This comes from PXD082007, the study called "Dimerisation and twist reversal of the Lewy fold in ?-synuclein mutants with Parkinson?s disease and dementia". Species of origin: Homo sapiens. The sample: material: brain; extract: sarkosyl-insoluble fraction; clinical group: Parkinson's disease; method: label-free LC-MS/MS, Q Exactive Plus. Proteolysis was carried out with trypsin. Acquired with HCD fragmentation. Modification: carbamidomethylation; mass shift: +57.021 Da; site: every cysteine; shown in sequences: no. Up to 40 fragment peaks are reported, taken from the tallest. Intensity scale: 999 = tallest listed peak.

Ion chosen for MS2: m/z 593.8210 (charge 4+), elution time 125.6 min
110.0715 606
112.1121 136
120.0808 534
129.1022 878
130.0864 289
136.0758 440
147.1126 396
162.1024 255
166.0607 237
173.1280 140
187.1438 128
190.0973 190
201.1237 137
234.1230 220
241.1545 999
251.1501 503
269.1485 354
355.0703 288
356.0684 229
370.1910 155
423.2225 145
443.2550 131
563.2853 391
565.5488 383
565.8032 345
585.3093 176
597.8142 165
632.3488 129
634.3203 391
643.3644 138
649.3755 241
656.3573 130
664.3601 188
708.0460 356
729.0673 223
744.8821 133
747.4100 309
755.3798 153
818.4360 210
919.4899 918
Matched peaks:
129.1022  y1-H2O
110.0715  immonium H
120.0808  immonium F
251.1501  b2
136.0758  immonium Y
147.1126  y1
565.5488  y19^4
708.0460  y18^3
565.8032  y19^4+i
130.0864  y1-NH3
649.3755  y5
664.3601  y17^3
597.8142  b10^2
755.3798  b13^2
632.3488  y5-NH3
Candidate: LHMGHVRVYTISDTIARFQK (prob. 0.90)
Modified residues: none
Elemental formula: C106H170N32O28S
Calculated mass: 2371.2583 Da
Matched intensity: 45%
Cleavages seen: 7 of 19
From protein: Leucine--tRNA ligase, mitochondrial (LARS2, Q15031)
Location: 97-116
Organism: Homo sapiens
Stretches of unproven order: G4-T10, I11-D13, T14-I15, A16-Q19